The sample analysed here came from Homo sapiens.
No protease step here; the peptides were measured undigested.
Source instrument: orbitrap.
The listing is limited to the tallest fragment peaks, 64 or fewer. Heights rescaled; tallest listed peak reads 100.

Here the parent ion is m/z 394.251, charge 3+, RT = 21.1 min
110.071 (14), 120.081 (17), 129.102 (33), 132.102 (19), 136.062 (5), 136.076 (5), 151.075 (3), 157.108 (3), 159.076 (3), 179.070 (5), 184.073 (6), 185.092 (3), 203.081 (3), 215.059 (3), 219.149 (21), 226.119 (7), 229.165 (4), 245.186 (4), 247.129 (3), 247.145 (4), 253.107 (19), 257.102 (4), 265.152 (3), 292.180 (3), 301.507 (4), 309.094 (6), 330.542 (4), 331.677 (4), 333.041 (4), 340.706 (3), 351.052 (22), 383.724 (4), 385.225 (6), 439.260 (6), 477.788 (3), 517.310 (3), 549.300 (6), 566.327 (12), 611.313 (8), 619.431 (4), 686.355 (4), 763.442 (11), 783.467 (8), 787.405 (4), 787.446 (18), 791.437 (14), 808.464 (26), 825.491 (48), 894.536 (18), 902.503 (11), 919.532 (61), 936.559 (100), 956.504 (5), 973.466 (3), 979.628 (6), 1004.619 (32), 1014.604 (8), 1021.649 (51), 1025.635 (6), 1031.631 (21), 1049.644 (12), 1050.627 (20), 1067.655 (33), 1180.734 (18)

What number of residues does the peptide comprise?
A total of 9 residues.

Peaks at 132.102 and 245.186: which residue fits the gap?
It works out to 113.084, which fits leucine or isoleucine (L/I) (residue mass 113.084).

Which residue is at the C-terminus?
L/I (leucine or isoleucine).

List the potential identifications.
RRRNPQKLI
How sure: 99%

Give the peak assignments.
936.56 b7, 919.53 b7-NH3, 1021.65 a8, 808.46 b6, 1031.63 b8-H2O, 132.10 y1, 1180.73 prec, 791.44 b6-NH3, 1049.64 b8, 566.33 b4-NH3, 245.19 y2, 157.11 b2(2+), 340.71 b5(2+), 292.18 b4(2+)

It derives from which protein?
Large ribosomal subunit protein bL32m (MRPL32, Q9BYC8), residues 93 to 101.